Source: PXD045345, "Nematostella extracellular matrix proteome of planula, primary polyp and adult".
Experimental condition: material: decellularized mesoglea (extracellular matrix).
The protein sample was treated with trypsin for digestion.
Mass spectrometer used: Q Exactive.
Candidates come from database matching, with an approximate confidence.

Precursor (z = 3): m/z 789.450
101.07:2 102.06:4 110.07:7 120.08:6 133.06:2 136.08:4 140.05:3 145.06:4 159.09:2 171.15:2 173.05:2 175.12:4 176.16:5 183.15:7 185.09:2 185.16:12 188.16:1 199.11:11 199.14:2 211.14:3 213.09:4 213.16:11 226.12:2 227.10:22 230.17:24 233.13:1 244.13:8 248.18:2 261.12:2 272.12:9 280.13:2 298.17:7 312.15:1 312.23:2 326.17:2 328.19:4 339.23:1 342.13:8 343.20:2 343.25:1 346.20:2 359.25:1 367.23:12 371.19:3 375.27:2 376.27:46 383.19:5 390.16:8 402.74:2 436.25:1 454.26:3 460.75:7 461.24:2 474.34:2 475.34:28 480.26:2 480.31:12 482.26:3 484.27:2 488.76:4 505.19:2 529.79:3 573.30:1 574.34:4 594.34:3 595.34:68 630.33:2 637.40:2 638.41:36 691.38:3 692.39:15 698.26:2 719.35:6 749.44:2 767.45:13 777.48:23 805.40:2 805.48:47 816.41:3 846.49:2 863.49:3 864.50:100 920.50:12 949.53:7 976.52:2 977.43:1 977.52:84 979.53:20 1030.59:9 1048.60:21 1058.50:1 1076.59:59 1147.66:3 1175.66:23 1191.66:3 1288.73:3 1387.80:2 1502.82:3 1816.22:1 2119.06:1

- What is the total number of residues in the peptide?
  17 amino acid residues.

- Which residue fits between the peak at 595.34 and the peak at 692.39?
  Here the gap is 97.05, a match for proline (P) with its residue mass of 97.05.

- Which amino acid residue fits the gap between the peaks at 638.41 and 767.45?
  With a residue mass of 129.04, glutamate (E) matches the gap of 129.04.

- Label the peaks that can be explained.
  102.06 E immonium, 110.07 H immonium, 136.08 Y immonium, 145.06 internal DG-CO, 171.15 internal VV-CO, 173.05 internal DG, 183.15 internal PI-CO, 185.09 internal DP-CO, 185.16 internal VL-CO, 199.11 internal PE-CO, 199.14 internal VV, 211.14 internal PI, 213.09 internal DP, 213.16 internal VL, 227.10 internal PE, 230.17 cleaved tag, 272.12 internal DGV, 298.17 b3++, 312.15 internal VDP, 312.23 internal VVL, 326.17 internal IDP, 328.19 internal LVD, 339.23 a1, 342.13 internal DPE, 359.25 y1-NH3, 367.23 b1, 371.19 internal DGVV, 376.27 y1, 383.19 internal PIDG, 390.16 internal PEY, 460.75 b6++, 475.34 y2, 480.26 b7-H2O++, 480.31 b2, 482.26 internal PIDGV, 505.19 internal DPEY, 529.79 b8-H2O++, 595.34 b3, 638.41 y3, 692.39 b4, 749.44 y4-H2O, 767.45 y4, 777.48 a5, 805.48 b5, 846.49 y5-H2O, 864.50 y5, 920.50 b6, 949.53 a7, 977.52 b7, 979.53 y6, 1048.60 a8, 1076.59 b8, 1147.66 a9, 1175.66 b9, 1387.80 b11

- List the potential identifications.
  * [TMT6plex]-HIDPIDGVVLVDPEYVK[TMT6plex] (prob. 99%)

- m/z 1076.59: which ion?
  The ion at m/z 1076.59 is b8, corresponding to the first 8 residues (HIDPIDGV), charge 1+.

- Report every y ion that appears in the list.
  y1, y2, y3, y4, y5 and y6.

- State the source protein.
  Arrestin C-terminal-like domain-containing protein (NEMVEDRAFT_v1g97737, A7RYJ9), residues 29 to 45.

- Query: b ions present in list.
  b1, b2, b3, b4, b5, b6, b7, b8, b9 and b11.